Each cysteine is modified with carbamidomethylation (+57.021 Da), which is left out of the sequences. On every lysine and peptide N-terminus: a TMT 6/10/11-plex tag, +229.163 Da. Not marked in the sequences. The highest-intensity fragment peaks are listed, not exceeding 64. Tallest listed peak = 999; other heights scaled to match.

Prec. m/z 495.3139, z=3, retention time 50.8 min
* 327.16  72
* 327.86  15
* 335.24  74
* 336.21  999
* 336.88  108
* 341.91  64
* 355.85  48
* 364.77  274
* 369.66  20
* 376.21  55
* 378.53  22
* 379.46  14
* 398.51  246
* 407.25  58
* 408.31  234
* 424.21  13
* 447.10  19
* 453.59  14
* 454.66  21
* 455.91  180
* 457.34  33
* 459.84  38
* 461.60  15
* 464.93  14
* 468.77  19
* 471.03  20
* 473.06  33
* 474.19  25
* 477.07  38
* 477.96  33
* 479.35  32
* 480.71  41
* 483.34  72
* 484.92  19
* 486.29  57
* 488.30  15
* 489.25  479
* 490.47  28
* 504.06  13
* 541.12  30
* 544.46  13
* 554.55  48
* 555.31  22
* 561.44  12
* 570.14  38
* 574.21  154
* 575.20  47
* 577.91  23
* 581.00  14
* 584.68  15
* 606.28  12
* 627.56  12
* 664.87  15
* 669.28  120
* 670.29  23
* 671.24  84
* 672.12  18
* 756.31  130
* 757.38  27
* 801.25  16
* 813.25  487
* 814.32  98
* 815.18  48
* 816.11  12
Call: VQLVSGPPTK [99%]
Theoretical neutral mass: 1482.9176 Da
Intensity explained: 68%
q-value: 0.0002
Protein match: Structural maintenance of chromosomes flexible hinge domain-containing protein 1 (Smchd1, Q6P5D8)
Location: 1248-1257
Species: Mus musculus
Order not shown by the fragments: V1-L3
Peak labels: 376.21 is y1 | 477.07 is y2 | 574.21 is y3 | 671.24 is y4 | 336.21 is y4²⁺ | 364.77 is y5²⁺ | 408.31 is y6²⁺ | 570.14 is b3 | 669.28 is b4 | 756.31 is b5 | 813.25 is b6 | 455.91 is b7²⁺ | 489.25 is parent-H2O³⁺ | 575.20 is y3 isotope | 670.29 is b4 isotope | 672.12 is y4 isotope | 757.38 is b5 isotope | 814.32 is b6 isotope

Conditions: Sample from Mus musculus. Cleavage enzyme: trypsin. Fragmentation = CID. Low-resolution MS/MS; allow 0.5 m/z on fragment masses.